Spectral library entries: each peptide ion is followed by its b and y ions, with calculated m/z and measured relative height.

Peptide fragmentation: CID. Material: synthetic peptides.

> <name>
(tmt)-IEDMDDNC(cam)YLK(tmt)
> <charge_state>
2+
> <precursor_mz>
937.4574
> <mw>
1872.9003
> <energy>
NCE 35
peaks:
mass=343.254;height=0.10 "b1"
mass=376.276;height=0.27 "y1"
mass=472.297;height=0.20 "b2"
mass=489.360;height=0.16 "y2"
mass=587.324;height=1.00 "b3"
mass=644.299;height=0.01 "y8²⁺"
mass=652.423;height=0.14 "y3"
mass=718.364;height=0.04 "b4"
mass=766.334;height=0.02 "y10²⁺"
mass=812.454;height=0.10 "y4"
mass=833.391;height=0.67 "b5"
mass=926.497;height=0.49 "y5"
mass=948.418;height=0.60 "b6"
mass=1041.524;height=0.57 "y6"
mass=1062.461;height=0.08 "b7"
mass=1156.551;height=0.13 "y7"
mass=1222.492;height=0.10 "b8"
mass=1287.591;height=0.79 "y8"
mass=1385.555;height=0.20 "b9"
mass=1402.618;height=0.24 "y9"
mass=1498.639;height=0.27 "b10"
mass=1531.661;height=0.25 "y10"

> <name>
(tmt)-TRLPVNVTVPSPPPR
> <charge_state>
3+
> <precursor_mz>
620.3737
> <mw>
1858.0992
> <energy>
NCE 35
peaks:
mass=244.163;height=0.01 "b2²⁺"
mass=272.172;height=0.01 "y2"
mass=369.224;height=0.03 "y3"
mass=466.277;height=0.22 "y4"
mass=553.309;height=0.08 "y5"
mass=581.833;height=0.01 "y11²⁺"
mass=605.379;height=0.41 "b9²⁺"
mass=650.362;height=1.00 "y6"
mass=653.906;height=0.03 "b10²⁺"
mass=697.456;height=0.15 "b4"
mass=745.948;height=0.02 "b12²⁺"
mass=749.430;height=0.09 "y7"
mass=764.952;height=0.02 "y14²⁺"
mass=794.475;height=0.01 "b13²⁺"
mass=796.524;height=0.02 "b5"
mass=843.001;height=0.02 "b14²⁺"
mass=850.478;height=0.13 "y8"
mass=910.567;height=0.03 "b6"
mass=949.547;height=0.02 "y9"
mass=1009.636;height=0.02 "b7"
mass=1063.589;height=0.01 "y10"
mass=1110.683;height=0.04 "b8"
mass=1209.752;height=0.08 "b9"
mass=1259.711;height=0.01 "y12"

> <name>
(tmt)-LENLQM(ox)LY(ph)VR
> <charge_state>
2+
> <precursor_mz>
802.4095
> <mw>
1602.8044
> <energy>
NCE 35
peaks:
mass=274.187;height=0.10 "y2"
mass=343.254;height=0.54 "b1"
mass=472.297;height=1.00 "b2"
mass=509.743;height=0.01 "y7²⁺"
mass=517.217;height=0.38 "y3"
mass=566.765;height=0.01 "y8²⁺"
mass=586.340;height=0.65 "b3"
mass=630.301;height=0.44 "y4"
mass=631.286;height=0.18 "y9²⁺"
mass=699.424;height=0.88 "b4"
mass=777.336;height=0.37 "y5"
mass=827.482;height=0.88 "b5"
mass=905.395;height=0.02 "y6"
mass=974.518;height=0.27 "b6"
mass=1018.479;height=0.31 "y7"
mass=1087.602;height=0.37 "b7"
mass=1132.522;height=0.47 "y8"
mass=1261.565;height=0.13 "y9"
mass=1330.632;height=0.16 "b8"
mass=1429.700;height=0.35 "b9"

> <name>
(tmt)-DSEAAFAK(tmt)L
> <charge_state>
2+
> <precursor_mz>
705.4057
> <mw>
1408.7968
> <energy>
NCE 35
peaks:
mass=345.197;height=0.37 "b1"
mass=425.273;height=0.02 "y6²⁺"
mass=432.229;height=0.12 "b2"
mass=489.360;height=0.22 "y2"
mass=533.311;height=0.15 "y8²⁺"
mass=560.397;height=0.27 "y3"
mass=561.272;height=0.64 "b3"
mass=632.309;height=0.54 "b4"
mass=639.858;height=1.00 "b8²⁺"
mass=707.465;height=0.03 "y4"
mass=778.502;height=0.29 "y5"
mass=849.540;height=0.45 "y6"
mass=850.414;height=0.42 "b6"
mass=921.452;height=0.23 "b7"
mass=978.582;height=0.29 "y7"
mass=1065.614;height=0.25 "y8"

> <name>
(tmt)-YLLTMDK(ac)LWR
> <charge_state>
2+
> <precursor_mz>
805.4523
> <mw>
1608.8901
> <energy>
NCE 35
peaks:
mass=361.198;height=0.02 "y2"
mass=393.234;height=0.27 "b1"
mass=474.282;height=0.02 "y3"
mass=506.318;height=0.29 "b2"
mass=619.402;height=0.24 "b3"
mass=644.388;height=1.00 "y4"
mass=718.396;height=0.05 "b9²⁺"
mass=720.449;height=0.13 "b4"
mass=759.415;height=0.08 "y5"
mass=851.490;height=0.06 "b5"
mass=890.455;height=0.13 "y6"
mass=966.517;height=0.79 "b6"
mass=991.503;height=0.40 "y7"
mass=1104.587;height=0.39 "y8"
mass=1136.622;height=0.19 "b7"
mass=1217.671;height=0.38 "y9"
mass=1249.706;height=0.23 "b8"
mass=1435.786;height=0.05 "b9"

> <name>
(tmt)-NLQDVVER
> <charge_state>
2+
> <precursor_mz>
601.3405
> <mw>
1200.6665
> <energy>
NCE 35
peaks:
mass=175.119;height=0.06 "y1"
mass=251.653;height=0.02 "y4²⁺"
mass=304.162;height=0.02 "y2"
mass=344.213;height=0.11 "b1"
mass=403.230;height=0.03 "y3"
mass=429.738;height=0.03 "y7²⁺"
mass=457.297;height=0.09 "b2"
mass=502.298;height=0.88 "y4"
mass=585.356;height=0.08 "b3"
mass=617.325;height=0.05 "y5"
mass=700.383;height=1.00 "b4"
mass=745.384;height=0.06 "y6"
mass=799.451;height=0.22 "b5"
mass=858.468;height=0.10 "y7"
mass=898.520;height=0.19 "b6"
mass=1027.562;height=0.26 "b7"

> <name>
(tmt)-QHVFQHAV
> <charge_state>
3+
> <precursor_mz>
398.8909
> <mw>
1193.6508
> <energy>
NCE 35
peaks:
mass=118.086;height=0.01 "y1"
mass=189.123;height=0.12 "y2"
mass=248.147;height=0.38 "b2²⁺"
mass=297.682;height=0.32 "b3²⁺"
mass=301.158;height=0.03 "y5²⁺"
mass=326.182;height=0.07 "y3"
mass=350.692;height=0.44 "y6²⁺"
mass=358.229;height=0.09 "b1"
mass=371.216;height=0.10 "b4²⁺"
mass=419.222;height=0.01 "y7²⁺"
mass=435.245;height=0.22 "b5²⁺"
mass=454.241;height=0.09 "y4"
mass=495.288;height=0.78 "b2"
mass=503.775;height=1.00 "b6²⁺"
mass=539.293;height=0.32 "b7²⁺"
mass=594.356;height=0.04 "b3"
mass=601.309;height=0.49 "y5"
mass=700.378;height=0.09 "y6"
mass=741.424;height=0.03 "b4"
mass=869.483;height=0.09 "b5"

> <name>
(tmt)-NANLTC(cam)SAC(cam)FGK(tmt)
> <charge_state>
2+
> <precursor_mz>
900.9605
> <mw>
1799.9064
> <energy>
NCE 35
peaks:
mass=344.213;height=0.31 "b1"
mass=376.276;height=0.15 "y1"
mass=415.250;height=0.36 "b2"
mass=433.297;height=0.45 "y2"
mass=529.293;height=0.71 "b3"
mass=580.366;height=0.45 "y3"
mass=642.377;height=0.61 "b4"
mass=693.839;height=0.02 "y10²⁺"
mass=729.358;height=0.02 "y11²⁺"
mass=740.396;height=0.63 "y4"
mass=743.425;height=0.44 "b5"
mass=811.433;height=0.43 "y5"
mass=903.456;height=0.02 "b6"
mass=990.488;height=0.26 "b7"
mass=1058.496;height=0.66 "y7"
mass=1061.525;height=0.30 "b8"
mass=1159.544;height=1.00 "y8"
mass=1221.555;height=0.27 "b9"
mass=1272.628;height=0.33 "y9"
mass=1368.624;height=0.25 "b10"
mass=1386.671;height=0.37 "y10"
mass=1425.645;height=0.12 "b11"
mass=1457.708;height=0.23 "y11"

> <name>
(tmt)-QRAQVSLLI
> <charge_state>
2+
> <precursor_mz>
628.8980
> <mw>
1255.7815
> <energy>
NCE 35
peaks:
mass=245.186;height=0.02 "y2"
mass=357.216;height=0.02 "b4²⁺"
mass=358.229;height=0.01 "b1"
mass=406.751;height=0.02 "b5²⁺"
mass=450.267;height=0.23 "b6²⁺"
mass=506.809;height=0.72 "b7²⁺"
mass=514.330;height=0.02 "b2"
mass=563.351;height=1.00 "b8²⁺"
mass=585.367;height=0.01 "b3"
mass=713.426;height=0.02 "b4"
mass=812.494;height=0.03 "b5"
mass=899.567;height=0.07 "y8"
mass=1012.610;height=0.13 "b7"
mass=1125.694;height=0.02 "b8"

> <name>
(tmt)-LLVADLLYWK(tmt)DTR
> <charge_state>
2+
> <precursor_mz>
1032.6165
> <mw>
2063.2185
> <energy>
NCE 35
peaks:
mass=343.254;height=0.22 "b1"
mass=391.194;height=0.02 "y3"
mass=456.338;height=0.35 "b2"
mass=549.301;height=0.01 "y6²⁺"
mass=555.407;height=0.33 "b3"
mass=605.843;height=0.01 "y7²⁺"
mass=626.444;height=0.16 "b4"
mass=662.385;height=0.18 "y8²⁺"
mass=719.898;height=0.02 "y9²⁺"
mass=741.471;height=1.00 "b5"
mass=748.451;height=0.09 "y4"
mass=755.417;height=0.02 "y10²⁺"
mass=804.951;height=0.10 "y11²⁺"
mass=837.523;height=0.04 "b10²⁺"
mass=854.555;height=0.32 "b6"
mass=861.493;height=0.08 "y12²⁺"
mass=895.037;height=0.10 "b11²⁺"
mass=934.531;height=0.24 "y5"
mass=945.561;height=0.11 "b12²⁺"
mass=967.639;height=0.33 "b7"
mass=1097.594;height=0.35 "y6"
mass=1130.702;height=0.14 "b8"
mass=1210.678;height=0.22 "y7"
mass=1316.782;height=0.04 "b9"
mass=1323.762;height=0.85 "y8"
mass=1438.789;height=0.20 "y9"
mass=1509.826;height=0.38 "y10"
mass=1608.895;height=0.21 "y11"
mass=1674.039;height=0.05 "b10"
mass=1721.979;height=0.18 "y12"
mass=1789.066;height=0.57 "b11"
mass=1890.114;height=0.05 "b12"